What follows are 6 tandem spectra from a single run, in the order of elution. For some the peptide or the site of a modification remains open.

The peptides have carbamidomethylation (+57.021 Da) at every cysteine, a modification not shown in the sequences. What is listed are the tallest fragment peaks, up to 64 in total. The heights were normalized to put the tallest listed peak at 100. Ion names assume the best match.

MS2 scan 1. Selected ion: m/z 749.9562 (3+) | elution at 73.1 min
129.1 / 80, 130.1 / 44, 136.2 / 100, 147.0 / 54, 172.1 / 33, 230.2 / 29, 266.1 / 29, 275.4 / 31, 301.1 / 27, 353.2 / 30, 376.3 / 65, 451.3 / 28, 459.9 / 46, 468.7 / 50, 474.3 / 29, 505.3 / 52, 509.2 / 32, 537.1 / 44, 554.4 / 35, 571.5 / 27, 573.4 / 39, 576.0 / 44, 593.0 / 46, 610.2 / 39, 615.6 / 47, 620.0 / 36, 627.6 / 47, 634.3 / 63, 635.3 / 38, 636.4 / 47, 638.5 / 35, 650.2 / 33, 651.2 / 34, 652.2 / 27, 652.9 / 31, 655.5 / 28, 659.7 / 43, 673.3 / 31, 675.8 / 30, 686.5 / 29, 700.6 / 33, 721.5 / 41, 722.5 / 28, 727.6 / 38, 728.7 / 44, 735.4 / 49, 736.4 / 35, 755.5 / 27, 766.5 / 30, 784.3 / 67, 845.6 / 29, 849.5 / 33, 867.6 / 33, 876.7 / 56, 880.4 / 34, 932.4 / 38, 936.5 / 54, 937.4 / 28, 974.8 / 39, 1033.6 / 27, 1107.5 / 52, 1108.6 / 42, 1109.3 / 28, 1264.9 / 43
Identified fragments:
136.2: immonium Y
376.3: y3
634.3: y5
147.0: y1
936.5: y8
505.3: y4
1107.5: y10
735.4: y6
1108.6: y10 isotope
974.8: y16^2
554.4: y10^2
651.2: b12-H3PO4^2
700.6: b12^2
650.2: y16^3
849.5: y7
172.1: b2
275.4: y2
937.4: y8 isotope
1033.6: y9-NH3
571.5: b9^2
301.1: b3
Match: NGES[+79.9663]DLS[+79.9663]DYGNSNTEETKK
How sure: 85%
Runners-up: NGESDLS[+79.9663]DY[+79.9663]GNSNTEETKK (10%)
The doubt is over which residue is modified.
Modified residues: phosphorylation on S4 and phosphorylation on S7; Mass error: +9.5 ppm; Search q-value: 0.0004; Protein match: Protein BFR2 (BFR2, Q06631); Order not shown by the fragments: N1-G2, S4-Y9, G10-N11

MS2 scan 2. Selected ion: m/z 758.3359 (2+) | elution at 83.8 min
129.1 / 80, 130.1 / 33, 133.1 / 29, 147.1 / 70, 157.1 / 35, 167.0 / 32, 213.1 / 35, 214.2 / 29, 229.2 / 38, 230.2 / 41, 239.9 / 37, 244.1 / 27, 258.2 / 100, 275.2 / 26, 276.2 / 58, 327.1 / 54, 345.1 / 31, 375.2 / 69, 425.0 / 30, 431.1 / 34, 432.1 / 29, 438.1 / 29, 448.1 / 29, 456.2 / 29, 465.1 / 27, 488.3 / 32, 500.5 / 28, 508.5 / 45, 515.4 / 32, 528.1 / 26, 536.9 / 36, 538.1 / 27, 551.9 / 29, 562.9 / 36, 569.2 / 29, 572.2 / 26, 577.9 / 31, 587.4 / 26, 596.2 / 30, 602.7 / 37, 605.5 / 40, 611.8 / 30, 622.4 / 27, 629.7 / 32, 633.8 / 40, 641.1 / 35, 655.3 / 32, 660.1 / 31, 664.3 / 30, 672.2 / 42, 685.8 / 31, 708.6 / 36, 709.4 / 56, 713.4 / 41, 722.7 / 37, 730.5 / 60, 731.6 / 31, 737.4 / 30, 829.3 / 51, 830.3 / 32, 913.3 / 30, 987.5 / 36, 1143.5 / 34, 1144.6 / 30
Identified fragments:
129.1: y1-H2O
147.1: y1
375.2: y3
730.5: y6
276.2: y2
709.4: p-H3PO4^2
829.3: y7
987.5: y9
431.1: b4-H3PO4
1143.5: y11-H3PO4
830.3: y7 isotope
488.3: y4
731.6: y6 isotope
1144.6: y11-H3PO4 isotope
133.1: a1
538.1: y10^2
275.2: b2
572.2: y11-H3PO4^2
Match: CNS[+79.9663]SSAVQNIVEK
How sure: 85%
Runners-up: CNSS[+79.9663]SAVQNIVEK (10%)
The doubt is over which residue is modified.
Modified residues: phosphorylation on S3; Mass error: +9.0 ppm; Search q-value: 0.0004; Protein match: Protein STB2 (STB2, P46679); Order not shown by the fragments: C1-N2, S5-A6, Q8-N9

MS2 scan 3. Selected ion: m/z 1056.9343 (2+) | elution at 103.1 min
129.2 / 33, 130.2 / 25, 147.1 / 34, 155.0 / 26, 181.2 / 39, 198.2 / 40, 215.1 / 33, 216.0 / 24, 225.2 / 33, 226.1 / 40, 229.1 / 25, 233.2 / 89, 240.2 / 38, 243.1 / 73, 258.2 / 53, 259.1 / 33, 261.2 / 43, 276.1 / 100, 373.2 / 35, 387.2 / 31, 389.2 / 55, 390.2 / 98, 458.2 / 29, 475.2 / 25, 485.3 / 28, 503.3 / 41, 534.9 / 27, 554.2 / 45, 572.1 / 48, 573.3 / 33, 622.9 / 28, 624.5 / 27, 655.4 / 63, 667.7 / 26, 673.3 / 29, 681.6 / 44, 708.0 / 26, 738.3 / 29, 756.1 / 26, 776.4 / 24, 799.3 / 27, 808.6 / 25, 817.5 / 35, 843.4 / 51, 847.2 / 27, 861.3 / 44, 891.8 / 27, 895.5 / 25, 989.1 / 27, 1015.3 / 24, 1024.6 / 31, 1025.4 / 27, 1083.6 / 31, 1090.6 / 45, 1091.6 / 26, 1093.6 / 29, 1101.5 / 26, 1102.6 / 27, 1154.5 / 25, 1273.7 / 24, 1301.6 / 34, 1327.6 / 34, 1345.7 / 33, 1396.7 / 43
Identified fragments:
276.1: y2
390.2: y3
233.2: a2
243.1: b2-H2O
389.2: b3
261.2: b2
503.3: y4 or b4
147.1: y1
673.3: y6-H3PO4
485.3: b4-H2O or y4-H2O
475.2: a4
1154.5: b9
Match: IFQNPT[+79.9663]DEESTTS[+79.9663]LNEK
How sure: 30%
Runners-up: IFQNPT[+79.9663]DEESTT[+79.9663]SLNEK (20%); IFQNPT[+79.9663]DEES[+79.9663]TTSLNEK (15%); IFQNPT[+79.9663]DEEST[+79.9663]TSLNEK (10%)
The doubt is over which residue is modified.

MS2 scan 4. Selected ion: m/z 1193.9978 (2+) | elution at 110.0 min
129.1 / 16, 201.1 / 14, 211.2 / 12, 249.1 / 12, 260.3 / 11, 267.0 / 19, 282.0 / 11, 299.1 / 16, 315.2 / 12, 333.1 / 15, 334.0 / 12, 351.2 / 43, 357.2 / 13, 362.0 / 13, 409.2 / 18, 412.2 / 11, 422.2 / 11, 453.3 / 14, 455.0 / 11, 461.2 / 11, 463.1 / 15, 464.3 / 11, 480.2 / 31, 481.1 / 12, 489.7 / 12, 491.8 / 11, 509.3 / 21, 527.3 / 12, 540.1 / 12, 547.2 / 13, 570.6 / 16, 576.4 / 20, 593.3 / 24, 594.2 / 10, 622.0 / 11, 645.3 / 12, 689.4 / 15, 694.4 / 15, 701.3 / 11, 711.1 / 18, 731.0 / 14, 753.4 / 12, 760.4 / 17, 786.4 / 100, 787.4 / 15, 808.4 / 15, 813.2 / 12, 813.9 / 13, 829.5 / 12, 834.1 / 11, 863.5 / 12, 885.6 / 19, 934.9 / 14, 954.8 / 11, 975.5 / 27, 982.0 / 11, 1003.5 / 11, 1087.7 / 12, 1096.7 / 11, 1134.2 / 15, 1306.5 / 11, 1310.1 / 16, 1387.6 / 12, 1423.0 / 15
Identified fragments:
786.4: y7
351.2: b3
480.2: b4
593.3: b5
576.4: y5
885.6: y8
760.4: b6
129.1: y1-H2O
787.4: y7 isotope
689.4: y6
694.4: b11^2
333.1: b3-H2O
731.0: y13^2
829.5: b7-H3PO4
481.1: b4 isotope
1087.7: y18^2
645.3: b11-H3PO4^2
260.3: y2
594.2: b5 isotope
Match: VNHELS[+79.9663]S[+79.9663]DDDDDVPLSQTLK
How sure: 99%
Runners-up: none found
Modified residues: phosphorylation on S6 and phosphorylation on S7; Mass error: +8.2 ppm; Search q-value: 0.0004; Protein match: DNA topoisomerase 1 (TOP1, P04786); Order not shown by the fragments: V1-N2, S16-T18, L19-K20

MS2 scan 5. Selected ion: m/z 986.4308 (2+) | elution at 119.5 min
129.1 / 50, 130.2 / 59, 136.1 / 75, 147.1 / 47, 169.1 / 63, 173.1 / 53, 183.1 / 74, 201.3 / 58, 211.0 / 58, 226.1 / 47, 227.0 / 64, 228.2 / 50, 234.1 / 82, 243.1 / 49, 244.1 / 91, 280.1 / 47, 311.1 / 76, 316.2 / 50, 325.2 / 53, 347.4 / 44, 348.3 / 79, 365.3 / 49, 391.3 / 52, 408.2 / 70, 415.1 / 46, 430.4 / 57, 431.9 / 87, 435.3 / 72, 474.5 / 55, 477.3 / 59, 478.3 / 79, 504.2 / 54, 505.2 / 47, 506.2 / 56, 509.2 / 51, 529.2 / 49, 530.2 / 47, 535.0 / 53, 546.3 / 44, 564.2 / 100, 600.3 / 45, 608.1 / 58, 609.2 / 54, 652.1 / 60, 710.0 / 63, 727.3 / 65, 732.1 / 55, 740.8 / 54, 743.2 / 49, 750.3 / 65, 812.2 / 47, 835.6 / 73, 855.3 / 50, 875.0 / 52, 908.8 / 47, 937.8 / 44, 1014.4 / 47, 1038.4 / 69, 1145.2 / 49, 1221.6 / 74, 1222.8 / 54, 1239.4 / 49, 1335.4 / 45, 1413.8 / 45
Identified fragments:
564.2: y5
244.1: b2
234.1: y2
348.3: y3
136.1: immonium Y
435.3: y4
727.3: y6
750.3: b7-H3PO4
227.0: b2-NH3
506.2: b4-H2O
147.1: y1
226.1: b2-H2O
937.8: p-H3PO4^2
Match: ENIS[+79.9663]PINSYFYESNSK
How sure: 90%
Runners-up: ENISPINS[+79.9663]YFYESNSK (5%)
The doubt is over which residue is modified.
Modified residues: phosphorylation on S4; Mass error: +8.7 ppm; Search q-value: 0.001; Protein match: Serine/threonine-protein kinase SKM1 (SKM1, Q12469); Order not shown by the fragments: E1-N2, I3-F10

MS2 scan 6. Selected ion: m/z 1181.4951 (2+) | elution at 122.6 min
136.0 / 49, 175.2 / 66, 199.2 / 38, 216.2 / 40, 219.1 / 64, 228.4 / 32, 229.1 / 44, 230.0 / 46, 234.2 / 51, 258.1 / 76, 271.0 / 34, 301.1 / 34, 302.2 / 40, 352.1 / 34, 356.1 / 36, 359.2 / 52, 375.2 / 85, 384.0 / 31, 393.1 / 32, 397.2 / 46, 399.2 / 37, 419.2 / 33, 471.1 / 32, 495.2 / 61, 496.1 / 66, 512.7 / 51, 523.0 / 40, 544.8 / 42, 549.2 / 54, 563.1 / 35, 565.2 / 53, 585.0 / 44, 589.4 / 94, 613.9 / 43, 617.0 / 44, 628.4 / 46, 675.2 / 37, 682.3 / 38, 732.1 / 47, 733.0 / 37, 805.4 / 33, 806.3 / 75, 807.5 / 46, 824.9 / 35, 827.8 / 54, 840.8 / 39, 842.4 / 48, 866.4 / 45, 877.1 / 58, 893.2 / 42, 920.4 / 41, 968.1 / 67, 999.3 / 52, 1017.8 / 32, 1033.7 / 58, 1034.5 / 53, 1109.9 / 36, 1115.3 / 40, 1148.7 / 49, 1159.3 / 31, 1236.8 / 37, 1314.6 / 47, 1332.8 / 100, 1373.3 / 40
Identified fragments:
589.4: y5
375.2: y3
175.2: y1
1033.7: y9
1148.7: y10
229.1: b2
920.4: y8
805.4: y7
Match: IDT[+79.9663]PCESEDSDLDTDLTSIR
How sure: 50%
Runners-up: IDTPCESEDS[+79.9663]DLDTDLTSIR (20%); IDTPCES[+79.9663]EDSDLDTDLTSIR (15%)
The doubt is over which residue is modified.
Protein match: Vacuolar cation-chloride cotransporter 1 (VHC1, P38329)

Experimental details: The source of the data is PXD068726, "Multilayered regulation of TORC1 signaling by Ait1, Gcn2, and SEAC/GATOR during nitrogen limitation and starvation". Species of origin: Saccharomyces cerevisiae. The study examines how the TORC1 regulators Ait1, Gcn2 and SEAC/GATOR tune TORC1 signalling in budding yeast as cells shift from glutamine to proline medium and then to complete nitrogen starvation. Phosphoproteomics, with total protein measured from the enrichment flow-through, is compared across mutant strains and nitrogen conditions. The peptides result from digestion with trypsin. Instrument | Orbitrap Fusion Lumos. MS2 resolution: low (0.5 m/z tolerance).